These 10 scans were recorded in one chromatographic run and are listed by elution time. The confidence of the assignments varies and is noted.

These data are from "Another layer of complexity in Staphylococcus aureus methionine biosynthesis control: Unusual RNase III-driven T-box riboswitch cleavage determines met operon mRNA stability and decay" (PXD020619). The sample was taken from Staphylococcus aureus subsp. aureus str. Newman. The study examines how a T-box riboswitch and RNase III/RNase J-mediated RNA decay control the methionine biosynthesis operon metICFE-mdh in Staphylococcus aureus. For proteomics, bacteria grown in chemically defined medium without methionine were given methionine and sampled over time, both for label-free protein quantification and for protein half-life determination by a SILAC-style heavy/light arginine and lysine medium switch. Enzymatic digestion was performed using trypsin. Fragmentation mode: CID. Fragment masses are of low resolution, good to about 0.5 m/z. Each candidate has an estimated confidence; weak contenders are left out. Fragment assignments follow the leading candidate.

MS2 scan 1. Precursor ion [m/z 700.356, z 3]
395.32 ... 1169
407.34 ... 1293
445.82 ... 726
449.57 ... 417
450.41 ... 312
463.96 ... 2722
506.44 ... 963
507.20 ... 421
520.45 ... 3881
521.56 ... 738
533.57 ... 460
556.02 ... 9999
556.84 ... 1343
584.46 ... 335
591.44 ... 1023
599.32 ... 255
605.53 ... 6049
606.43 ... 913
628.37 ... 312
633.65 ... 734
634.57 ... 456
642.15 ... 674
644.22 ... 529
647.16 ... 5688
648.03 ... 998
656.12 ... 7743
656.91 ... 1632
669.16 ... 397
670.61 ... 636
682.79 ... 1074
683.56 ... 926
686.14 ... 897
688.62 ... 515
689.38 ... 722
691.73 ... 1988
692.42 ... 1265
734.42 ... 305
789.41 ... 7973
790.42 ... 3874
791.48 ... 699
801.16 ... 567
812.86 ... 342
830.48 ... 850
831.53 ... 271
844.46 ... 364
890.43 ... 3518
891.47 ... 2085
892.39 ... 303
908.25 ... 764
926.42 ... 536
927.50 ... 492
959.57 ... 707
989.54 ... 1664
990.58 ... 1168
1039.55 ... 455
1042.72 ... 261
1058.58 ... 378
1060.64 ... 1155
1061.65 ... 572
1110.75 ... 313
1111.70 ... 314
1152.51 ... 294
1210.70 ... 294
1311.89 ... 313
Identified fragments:
395.32 → y7²⁺
407.34 → b6²⁺
445.82 → y8²⁺
463.96 → b7²⁺
520.45 → b8²⁺
556.02 → b9²⁺
605.53 → b10²⁺
647.16 → b11-H2O²⁺
656.12 → b11²⁺
692.42 → y6
789.41 → y7
790.42 → y7 M+1
890.43 → y8
891.47 → y8 M+1
926.42 → b7
989.54 → y9
990.58 → y9 M+1
1039.55 → b8
1060.64 → y10
1061.65 → y10 M+1
1110.75 → b9
Call: [Carbamidomethyl]-YRPHSDIIAVTPSEETAR
Confidence: possible, 40%
Other contenders: YRPH[Carbamidomethyl]SDIIAVTPSEETAR [unlikely, 25%]
Too few site-determining ions to place the modification firmly.

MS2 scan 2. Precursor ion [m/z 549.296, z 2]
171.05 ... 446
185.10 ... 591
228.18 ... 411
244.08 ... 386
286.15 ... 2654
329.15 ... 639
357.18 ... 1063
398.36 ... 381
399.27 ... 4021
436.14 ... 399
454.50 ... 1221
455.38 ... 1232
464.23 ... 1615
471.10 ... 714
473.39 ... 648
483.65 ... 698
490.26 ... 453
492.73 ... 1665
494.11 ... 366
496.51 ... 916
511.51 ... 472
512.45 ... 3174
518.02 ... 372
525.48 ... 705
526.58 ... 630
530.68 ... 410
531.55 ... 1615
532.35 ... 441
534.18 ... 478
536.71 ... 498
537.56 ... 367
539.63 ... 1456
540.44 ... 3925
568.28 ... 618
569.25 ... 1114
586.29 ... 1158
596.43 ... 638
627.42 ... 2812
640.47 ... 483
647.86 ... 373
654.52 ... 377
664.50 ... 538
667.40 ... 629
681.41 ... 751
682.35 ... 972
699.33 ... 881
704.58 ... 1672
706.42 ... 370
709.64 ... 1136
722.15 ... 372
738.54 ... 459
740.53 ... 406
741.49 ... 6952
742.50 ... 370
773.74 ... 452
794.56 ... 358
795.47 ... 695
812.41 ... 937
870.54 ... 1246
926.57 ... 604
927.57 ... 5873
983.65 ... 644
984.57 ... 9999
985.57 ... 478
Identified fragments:
185.10 → y1
228.18 → b3
286.15 → y2
329.15 → a4
357.18 → b4
399.27 → y3
455.38 → y8-H2O²⁺
464.23 → y8²⁺
492.73 → y9²⁺
512.45 → y4
540.44 → precursor-H2O²⁺
568.28 → b6-H2O
569.25 → b6-NH3
586.29 → b6
627.42 → y5
681.41 → b7-H2O
682.35 → b7-NH3
699.33 → b7
741.49 → y6
742.50 → y6 M+1
795.47 → b8-NH3
812.41 → b8
870.54 → y7
927.57 → y8
984.57 → y9
985.57 → y9 M+1
Call: IGGENDLLTR[Label:13C(6)15N(4)]
Confidence: confident, 99%
Other contenders: none

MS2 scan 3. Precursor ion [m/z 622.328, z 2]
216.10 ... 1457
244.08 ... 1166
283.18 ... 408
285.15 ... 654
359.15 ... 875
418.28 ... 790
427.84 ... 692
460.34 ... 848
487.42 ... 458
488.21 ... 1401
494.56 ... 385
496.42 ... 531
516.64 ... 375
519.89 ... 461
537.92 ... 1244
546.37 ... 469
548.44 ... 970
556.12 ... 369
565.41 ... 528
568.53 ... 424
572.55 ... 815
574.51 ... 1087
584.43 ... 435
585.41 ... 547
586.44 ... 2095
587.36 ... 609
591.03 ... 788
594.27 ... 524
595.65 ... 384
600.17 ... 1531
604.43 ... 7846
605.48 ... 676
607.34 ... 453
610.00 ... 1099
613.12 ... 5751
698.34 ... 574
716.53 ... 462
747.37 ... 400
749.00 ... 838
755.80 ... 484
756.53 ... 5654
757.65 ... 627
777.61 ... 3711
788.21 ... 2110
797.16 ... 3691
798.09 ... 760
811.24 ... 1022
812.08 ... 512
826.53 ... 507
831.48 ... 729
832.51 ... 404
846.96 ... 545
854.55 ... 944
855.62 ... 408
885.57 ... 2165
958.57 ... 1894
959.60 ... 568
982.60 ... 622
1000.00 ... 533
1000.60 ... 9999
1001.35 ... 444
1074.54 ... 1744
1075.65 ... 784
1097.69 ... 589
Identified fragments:
216.10 → a2
244.08 → b2
359.15 → b3
418.28 → y4
460.34 → a4
488.21 → b4
546.37 → y5
585.41 → b5
613.12 → precursor-H2O²⁺
698.34 → b6
756.53 → y7
757.65 → y7 M+1
826.53 → b7
885.57 → y8
982.60 → y9-H2O
1000.60 → y9
1097.69 → b10
Call: [Carbamidomethyl]-SVDEPLQTGIK
Confidence: possible, 55%
Other contenders: none

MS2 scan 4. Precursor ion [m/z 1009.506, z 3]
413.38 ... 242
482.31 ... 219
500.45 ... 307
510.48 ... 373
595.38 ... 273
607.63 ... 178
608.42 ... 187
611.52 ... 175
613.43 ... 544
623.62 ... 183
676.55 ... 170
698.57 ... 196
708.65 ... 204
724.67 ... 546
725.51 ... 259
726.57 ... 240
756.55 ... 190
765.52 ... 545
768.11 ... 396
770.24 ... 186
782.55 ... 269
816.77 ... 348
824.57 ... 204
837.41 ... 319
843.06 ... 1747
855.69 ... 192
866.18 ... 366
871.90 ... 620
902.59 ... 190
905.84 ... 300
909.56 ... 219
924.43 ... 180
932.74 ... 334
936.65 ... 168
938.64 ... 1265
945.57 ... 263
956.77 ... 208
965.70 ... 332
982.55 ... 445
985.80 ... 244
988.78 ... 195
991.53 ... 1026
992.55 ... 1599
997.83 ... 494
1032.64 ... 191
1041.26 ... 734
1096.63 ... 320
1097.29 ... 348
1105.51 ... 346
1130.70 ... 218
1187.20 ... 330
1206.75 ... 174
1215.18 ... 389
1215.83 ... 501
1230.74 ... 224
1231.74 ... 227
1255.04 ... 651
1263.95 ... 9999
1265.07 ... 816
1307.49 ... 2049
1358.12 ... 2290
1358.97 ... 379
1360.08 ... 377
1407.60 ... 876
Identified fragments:
413.38 → b4
482.31 → b5-H2O
500.45 → b5
843.06 → y23³⁺
945.57 → b9
1105.51 → y20²⁺
1187.20 → y21²⁺
1215.83 → y22²⁺
1263.95 → y23²⁺
1307.49 → y24²⁺
1358.12 → y25²⁺
1407.60 → y26²⁺
Call: LVVTSPGYQSFNTPHQVLYTGN[Deamidated]SGTTTR
Confidence: unlikely, 30%
Other contenders: LVVTSPGYQSFN[Deamidated]TPHQVLYTGNSGTTTR [unlikely, 30%]; LVVTSPGYQSFNTPHQ[Deamidated]VLYTGNSGTTTR [unlikely, 25%]
Too few site-determining ions to place the modification firmly.

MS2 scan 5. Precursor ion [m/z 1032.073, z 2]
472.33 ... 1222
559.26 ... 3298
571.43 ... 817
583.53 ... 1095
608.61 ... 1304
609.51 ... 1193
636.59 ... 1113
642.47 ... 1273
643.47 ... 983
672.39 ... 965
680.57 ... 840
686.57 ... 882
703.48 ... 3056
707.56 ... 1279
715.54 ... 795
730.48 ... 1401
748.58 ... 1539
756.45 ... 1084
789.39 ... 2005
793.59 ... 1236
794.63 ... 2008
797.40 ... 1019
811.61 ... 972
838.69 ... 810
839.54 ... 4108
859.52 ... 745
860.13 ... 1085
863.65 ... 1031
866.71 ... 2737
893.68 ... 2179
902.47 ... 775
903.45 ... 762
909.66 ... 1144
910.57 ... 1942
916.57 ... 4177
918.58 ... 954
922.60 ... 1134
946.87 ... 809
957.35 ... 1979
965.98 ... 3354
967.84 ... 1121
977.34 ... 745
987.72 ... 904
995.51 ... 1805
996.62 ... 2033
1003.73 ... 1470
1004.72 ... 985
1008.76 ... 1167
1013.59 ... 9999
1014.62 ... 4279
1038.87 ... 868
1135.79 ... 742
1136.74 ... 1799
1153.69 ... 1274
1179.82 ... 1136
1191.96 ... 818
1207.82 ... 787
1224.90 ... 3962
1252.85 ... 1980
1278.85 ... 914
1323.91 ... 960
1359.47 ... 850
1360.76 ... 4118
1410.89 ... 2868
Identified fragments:
636.59 → b7-NH3
703.48 → y6
793.59 → b9-H2O or b16²⁺
794.63 → b9-NH3
811.61 → b9
839.54 → y7
893.68 → b10-NH3
910.57 → b10
916.57 → b18²⁺
965.98 → b19²⁺
1038.87 → b11
1135.79 → y10-H2O
1153.69 → y10
1207.82 → b13-NH3
1224.90 → b13
1252.85 → y11
1323.91 → y12
1360.76 → b14
1410.89 → y13
Call: IVANAAISAVQGEK[Label:13C(6)15N(2)]PQFVVN
Confidence: confident, 99%
Other contenders: none

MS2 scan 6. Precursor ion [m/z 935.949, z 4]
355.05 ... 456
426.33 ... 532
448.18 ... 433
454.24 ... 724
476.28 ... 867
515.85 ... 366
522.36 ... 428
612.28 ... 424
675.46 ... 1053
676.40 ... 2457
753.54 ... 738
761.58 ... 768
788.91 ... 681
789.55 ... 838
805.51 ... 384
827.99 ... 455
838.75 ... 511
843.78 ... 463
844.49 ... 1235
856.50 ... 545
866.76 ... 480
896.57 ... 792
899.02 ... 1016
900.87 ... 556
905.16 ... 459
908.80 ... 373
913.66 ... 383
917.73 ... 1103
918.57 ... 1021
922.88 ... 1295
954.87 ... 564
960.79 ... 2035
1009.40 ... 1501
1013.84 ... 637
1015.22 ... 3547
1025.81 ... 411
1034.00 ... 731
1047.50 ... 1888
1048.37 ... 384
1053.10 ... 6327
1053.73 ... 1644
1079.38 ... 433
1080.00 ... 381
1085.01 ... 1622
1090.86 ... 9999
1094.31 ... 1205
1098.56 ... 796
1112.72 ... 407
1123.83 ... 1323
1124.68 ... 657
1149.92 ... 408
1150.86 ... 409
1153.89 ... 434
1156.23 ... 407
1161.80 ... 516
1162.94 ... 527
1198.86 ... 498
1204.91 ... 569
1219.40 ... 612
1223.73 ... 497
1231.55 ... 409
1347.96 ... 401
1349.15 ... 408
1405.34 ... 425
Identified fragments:
454.24 → b4-NH3
805.51 → y14²⁺
844.49 → b7-NH3
896.57 → y7
960.79 → y25³⁺ or y17-H2O²⁺
1009.40 → y8
1015.22 → y26³⁺
1034.00 → y18²⁺
1047.50 → y27-H2O³⁺ or y27-NH3³⁺
1053.10 → y27³⁺
1085.01 → y28-H2O³⁺
1090.86 → y28³⁺
1098.56 → y19²⁺
1123.83 → y29³⁺
1223.73 → y10
1405.34 → y24²⁺
Call: QENVLNYANEQLEEQNSKGDN[Deamidated]VVDINSYKQEK
Confidence: possible, 45%
Other contenders: QENVLNYANEQLEEQNSKGDNVVDINSYKQEK with an M+1 precursor [unlikely, 20%]; QENVLNYANEQLEEQN[Deamidated]SKGDNVVDINSYKQEK [unlikely, 15%]; QENVLNYANEQLEEQ[Deamidated]NSKGDNVVDINSYKQEK [unlikely, 5%]

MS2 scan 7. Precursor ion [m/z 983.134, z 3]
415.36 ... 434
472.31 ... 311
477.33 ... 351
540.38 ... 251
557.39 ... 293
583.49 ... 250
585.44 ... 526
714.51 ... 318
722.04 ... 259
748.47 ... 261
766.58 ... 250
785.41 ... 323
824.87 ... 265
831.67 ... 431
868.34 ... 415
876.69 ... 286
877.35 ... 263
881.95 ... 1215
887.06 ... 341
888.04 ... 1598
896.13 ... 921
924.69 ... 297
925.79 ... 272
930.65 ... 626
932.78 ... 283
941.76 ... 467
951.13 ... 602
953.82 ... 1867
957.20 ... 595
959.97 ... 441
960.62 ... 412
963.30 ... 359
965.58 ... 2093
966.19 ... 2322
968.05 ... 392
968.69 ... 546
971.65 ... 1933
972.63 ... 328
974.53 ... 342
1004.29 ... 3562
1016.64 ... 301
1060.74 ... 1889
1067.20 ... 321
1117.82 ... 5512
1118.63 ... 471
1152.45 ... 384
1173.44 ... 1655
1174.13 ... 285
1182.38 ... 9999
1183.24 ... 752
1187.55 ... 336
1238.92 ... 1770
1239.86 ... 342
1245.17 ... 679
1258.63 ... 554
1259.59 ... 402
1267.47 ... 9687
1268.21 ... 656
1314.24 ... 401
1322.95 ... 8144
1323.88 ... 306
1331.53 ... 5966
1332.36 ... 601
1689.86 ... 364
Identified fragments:
415.36 → b3
472.31 → b4
477.33 → y4
585.44 → b5
714.51 → b6
748.47 → y6
831.67 → y15²⁺
881.95 → y24-H2O³⁺
888.04 → y24³⁺
896.13 → y16²⁺
953.82 → y17²⁺
957.20 → b17²⁺
1004.29 → y18²⁺
1060.74 → y19²⁺
1117.82 → y20²⁺
1173.44 → y21-H2O²⁺ or y21-NH3²⁺
1182.38 → y21²⁺
1238.92 → y22²⁺
1267.47 → y23²⁺
1322.95 → b24²⁺
1331.53 → y24²⁺
Call: [Carbamidomethyl]-TQQGIENLTDEEAAEIIATDRDSSQR
Confidence: likely, 70%
Other contenders: none

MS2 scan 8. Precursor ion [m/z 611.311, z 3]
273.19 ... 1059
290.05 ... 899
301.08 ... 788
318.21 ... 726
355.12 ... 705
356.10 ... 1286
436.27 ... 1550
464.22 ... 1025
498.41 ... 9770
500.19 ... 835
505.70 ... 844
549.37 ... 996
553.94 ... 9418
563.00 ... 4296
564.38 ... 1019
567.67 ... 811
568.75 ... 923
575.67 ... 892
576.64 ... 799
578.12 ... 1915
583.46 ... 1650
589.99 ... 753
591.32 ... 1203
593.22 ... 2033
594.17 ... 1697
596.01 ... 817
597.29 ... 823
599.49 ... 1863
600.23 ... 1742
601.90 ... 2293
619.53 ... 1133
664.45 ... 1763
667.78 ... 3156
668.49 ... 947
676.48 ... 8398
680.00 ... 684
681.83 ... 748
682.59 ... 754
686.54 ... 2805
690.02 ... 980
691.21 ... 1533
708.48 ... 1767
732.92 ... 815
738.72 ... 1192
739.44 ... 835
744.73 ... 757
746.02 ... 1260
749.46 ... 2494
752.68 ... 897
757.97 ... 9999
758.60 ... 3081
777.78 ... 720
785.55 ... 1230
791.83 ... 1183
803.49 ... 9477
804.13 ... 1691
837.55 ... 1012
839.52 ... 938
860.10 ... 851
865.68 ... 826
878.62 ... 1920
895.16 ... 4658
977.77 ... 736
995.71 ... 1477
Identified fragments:
436.27 → y3
464.22 → b3-NH3
498.41 → y8²⁺
549.37 → y4
563.00 → y9²⁺
619.53 → y10²⁺
676.48 → y11²⁺
686.54 → y5
708.48 → b5
757.97 → y12²⁺
785.55 → y6
837.55 → b6
839.52 → y13²⁺
977.77 → y8-H2O
995.71 → y8
Call: [Delta:H(2)C(2)]-QYYNIEPLVHITC[Carbamidomethyl]R
Confidence: likely, 75%
Other contenders: none

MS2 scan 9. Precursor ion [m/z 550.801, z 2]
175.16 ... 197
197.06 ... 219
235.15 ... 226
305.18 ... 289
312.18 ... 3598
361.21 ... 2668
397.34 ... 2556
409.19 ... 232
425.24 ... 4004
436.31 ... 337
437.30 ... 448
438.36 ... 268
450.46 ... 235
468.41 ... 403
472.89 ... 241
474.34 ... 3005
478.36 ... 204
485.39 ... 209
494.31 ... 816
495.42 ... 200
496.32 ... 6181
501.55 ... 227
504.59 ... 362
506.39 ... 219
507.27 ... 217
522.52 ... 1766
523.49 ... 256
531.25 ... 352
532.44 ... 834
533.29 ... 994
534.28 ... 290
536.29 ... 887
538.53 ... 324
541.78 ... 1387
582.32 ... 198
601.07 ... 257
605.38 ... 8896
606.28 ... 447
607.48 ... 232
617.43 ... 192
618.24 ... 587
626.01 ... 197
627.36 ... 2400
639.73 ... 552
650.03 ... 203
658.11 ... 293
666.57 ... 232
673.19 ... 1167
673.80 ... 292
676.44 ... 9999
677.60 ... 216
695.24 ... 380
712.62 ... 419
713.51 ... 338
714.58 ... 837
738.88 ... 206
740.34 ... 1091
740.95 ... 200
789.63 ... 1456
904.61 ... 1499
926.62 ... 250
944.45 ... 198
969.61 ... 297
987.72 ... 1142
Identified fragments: none made
Call: none found

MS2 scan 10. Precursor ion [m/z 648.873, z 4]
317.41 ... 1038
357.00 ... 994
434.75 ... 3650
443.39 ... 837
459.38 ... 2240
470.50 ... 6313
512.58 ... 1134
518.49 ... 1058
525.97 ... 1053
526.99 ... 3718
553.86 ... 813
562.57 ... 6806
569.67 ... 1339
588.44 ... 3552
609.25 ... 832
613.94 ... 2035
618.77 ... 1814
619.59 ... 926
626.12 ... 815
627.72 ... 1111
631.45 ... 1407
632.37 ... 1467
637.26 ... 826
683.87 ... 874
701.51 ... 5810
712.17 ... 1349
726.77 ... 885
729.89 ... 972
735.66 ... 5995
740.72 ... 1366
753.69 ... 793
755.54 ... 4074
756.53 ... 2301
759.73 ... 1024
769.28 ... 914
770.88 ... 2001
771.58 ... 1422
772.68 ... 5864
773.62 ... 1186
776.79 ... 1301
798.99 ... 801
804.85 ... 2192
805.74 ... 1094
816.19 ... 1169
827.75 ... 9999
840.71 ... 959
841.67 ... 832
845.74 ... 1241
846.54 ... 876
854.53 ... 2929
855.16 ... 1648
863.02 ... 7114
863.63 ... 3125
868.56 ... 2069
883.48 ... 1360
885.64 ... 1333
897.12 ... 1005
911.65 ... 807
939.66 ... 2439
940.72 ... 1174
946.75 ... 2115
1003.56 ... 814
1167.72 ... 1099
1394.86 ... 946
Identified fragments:
317.41 → y3
434.75 → b7²⁺
443.39 → y9²⁺
459.38 → y5
470.50 → b8²⁺
526.99 → b9²⁺
562.57 → b10²⁺
588.44 → y6
701.51 → y7
735.66 → y14²⁺
740.72 → b13²⁺
755.54 → b6
756.53 → b6 M+1
770.88 → y15²⁺
772.68 → y8
773.62 → y8 M+1
827.75 → y16²⁺
845.74 → b15-H2O²⁺
863.02 → y17²⁺
868.56 → b7
885.64 → y9
939.66 → b8
940.72 → b8 M+1
946.75 → b17²⁺
Call: [Carbamidomethyl]-KVVQDQIALAINEEVLALEAAGIK
Confidence: possible, 50%
Other contenders: KVVQD[Carbamidomethyl]QIALAINEEVLALEAAGIK [unlikely, 5%]
Too few site-determining ions to place the modification firmly.